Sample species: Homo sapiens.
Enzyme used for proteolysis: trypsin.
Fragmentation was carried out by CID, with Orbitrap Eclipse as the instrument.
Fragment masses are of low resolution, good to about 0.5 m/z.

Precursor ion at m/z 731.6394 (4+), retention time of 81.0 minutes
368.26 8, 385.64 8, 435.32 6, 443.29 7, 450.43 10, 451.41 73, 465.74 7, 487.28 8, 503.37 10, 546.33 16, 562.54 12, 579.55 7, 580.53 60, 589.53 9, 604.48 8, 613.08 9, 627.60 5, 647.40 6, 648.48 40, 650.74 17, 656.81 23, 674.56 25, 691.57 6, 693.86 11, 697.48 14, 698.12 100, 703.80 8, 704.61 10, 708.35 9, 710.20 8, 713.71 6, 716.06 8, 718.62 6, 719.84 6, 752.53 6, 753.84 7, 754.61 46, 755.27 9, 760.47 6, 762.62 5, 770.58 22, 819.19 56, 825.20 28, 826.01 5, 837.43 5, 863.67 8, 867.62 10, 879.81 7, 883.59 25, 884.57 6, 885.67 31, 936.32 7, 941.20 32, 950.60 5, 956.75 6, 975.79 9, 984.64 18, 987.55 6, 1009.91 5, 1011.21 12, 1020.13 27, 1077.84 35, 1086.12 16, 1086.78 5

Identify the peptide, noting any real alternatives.
[TMTpro]-K[TMTpro]QEETAVLEEDSADW[Trp->Kynurenin]EK[TMTpro], strong

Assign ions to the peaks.
698.12 is b7++ | 451.41 is y1 | 580.53 is y2 | 819.19 is b9++ | 754.61 is b8++ | 648.48 is b6++ | 1077.84 is b14++ | 941.20 is b11++ | 885.67 is y4 | 1020.13 is b13++ | 883.59 is b10++ | 770.58 is y3 | 984.64 is b12++ | 562.54 is b4++ or y2-H2O | 1011.21 is b13-H2O++ | 867.62 is y4-H2O | 613.08 is b5++ | 975.79 is b12-H2O++ | 752.53 is y3-H2O

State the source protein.
Synapse-associated protein 1 (SYAP1, Q96A49), residues 302 to 318.